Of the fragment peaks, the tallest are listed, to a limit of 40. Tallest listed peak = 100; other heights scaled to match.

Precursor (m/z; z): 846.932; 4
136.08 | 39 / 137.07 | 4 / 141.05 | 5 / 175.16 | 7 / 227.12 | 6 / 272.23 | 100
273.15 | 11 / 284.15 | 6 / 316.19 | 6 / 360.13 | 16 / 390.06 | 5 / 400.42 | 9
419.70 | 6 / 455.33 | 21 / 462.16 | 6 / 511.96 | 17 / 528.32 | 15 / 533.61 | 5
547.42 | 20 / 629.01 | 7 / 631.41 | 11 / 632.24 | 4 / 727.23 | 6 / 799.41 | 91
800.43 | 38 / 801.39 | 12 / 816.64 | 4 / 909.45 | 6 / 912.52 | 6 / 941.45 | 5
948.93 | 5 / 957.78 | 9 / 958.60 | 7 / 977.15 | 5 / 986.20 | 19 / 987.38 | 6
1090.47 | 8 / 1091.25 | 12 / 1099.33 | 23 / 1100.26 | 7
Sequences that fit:
* QRVPEEVALAYGTQHSFGPEYIIPAPFDPR - probable
Mods: none
Molecular formula: C156H230N40O45
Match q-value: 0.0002
Residues the ladder does not order: Q1-V7, G12-F17, G18-E20, Y21-I22, P24-A25, P26-D28
Peak labels: y1 (175.16), y2 (272.23), y5 (631.41), y5++ (316.19), y7 (799.41), y7++ (400.42), y8 (912.52), b7++ (419.70), b8 (909.45), b8++ (455.33), b9++ (511.96), b10++ (547.42), b11++ (629.01), b17++ (957.78), b20++ (1099.33), y17++ or b18++ (986.20), imm(Y) (136.08), y5 isotope (632.24), y7 isotope (800.43)

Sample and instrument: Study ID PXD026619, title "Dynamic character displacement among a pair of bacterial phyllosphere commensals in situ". Species in the dataset: Rhizobium sp. Leaf68 and Sphingomonas sp. Leaf257. The digestion used trypsin. The instrument was Orbitrap Fusion, and the fragmentation method was HCD. Low-resolution MS/MS; allow 0.5 m/z on fragment masses.